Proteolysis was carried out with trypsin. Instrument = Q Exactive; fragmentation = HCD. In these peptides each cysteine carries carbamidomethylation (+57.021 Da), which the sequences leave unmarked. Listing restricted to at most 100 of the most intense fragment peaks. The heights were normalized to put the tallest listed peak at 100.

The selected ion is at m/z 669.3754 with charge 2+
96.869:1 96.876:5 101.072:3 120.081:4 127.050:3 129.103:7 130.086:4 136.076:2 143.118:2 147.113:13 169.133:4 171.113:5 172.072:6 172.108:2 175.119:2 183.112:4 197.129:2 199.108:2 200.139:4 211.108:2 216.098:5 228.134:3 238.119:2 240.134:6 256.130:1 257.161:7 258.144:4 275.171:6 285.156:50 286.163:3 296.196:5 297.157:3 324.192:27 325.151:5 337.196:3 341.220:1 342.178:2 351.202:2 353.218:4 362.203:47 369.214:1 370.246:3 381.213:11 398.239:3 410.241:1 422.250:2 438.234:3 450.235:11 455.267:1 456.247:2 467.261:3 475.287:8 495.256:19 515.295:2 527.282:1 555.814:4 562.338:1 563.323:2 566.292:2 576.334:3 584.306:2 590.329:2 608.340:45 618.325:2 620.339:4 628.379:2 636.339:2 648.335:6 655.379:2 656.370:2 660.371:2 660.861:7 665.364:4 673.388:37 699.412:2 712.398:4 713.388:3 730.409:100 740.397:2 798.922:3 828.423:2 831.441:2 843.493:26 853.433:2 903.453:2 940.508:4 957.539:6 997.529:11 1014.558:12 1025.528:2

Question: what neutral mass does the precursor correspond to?
1336.736 Da [(m/z − 1.00728) × 2].

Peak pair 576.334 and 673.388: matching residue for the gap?
The peaks are 97.054 apart, matching proline (P) with residue mass 97.053.

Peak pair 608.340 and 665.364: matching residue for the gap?
The gap comes to 57.024. The residue that fits is glycine (G), residue mass 57.021.

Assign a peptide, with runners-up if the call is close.
[-17.0265]-QVLGNLGPTISQK (99%)

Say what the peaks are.
147.11 = y1, 275.17 = y2, 362.20 = y3, 475.29 = y4, 576.33 = y5, 673.39 = y6, 337.20 = y6++, 730.41 = y7, 843.49 = y8, 422.25 = y8++, 957.54 = y9, 1014.56 = y10, 211.11 = b2, 324.19 = b3, 381.21 = b4, 495.26 = b5, 608.34 = b6, 665.36 = b7, 129.10 = y1-H2O, 130.09 = y1-NH3, 257.16 = y2-H2O, 258.14 = y2-NH3, 655.38 = y6-H2O, 712.40 = y7-H2O, 713.39 = y7-NH3, 940.51 = y9-NH3, 997.53 = y10-NH3, 555.81 = y11-NH3++, 590.33 = b6-H2O, 648.34 = b7-NH3, 183.11 = a2, 296.20 = a3, 353.22 = a4, 467.26 = a5, 660.37 = parent-H2O++, 660.86 = parent-NH3++, 143.12 = internal LG-CO, 171.11 = internal LG, 172.07 = internal GN, 199.11 = internal PT, 200.14 = internal NL-CO, 216.10 = internal SQ, 228.13 = internal NL, 238.12 = internal GPT-H2O, 256.13 = internal GPT, 285.16 = internal LGN, 342.18 = internal GNLG, 369.21 = internal LGPT, 398.24 = internal LGNL, 527.28 = internal PTISQ, 101.07 = imm Q

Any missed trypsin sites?
No, none.

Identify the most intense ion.
m/z 730.409 is assigned as y7, that is, the last 7 residues (GPTISQK), charge 1+.

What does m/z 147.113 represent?
It is y1 at m/z 147.113: the last residue (K), charge 1+.

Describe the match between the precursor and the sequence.
The calculated m/z equals 669.3748; accordingly, the error equals +0.9 ppm.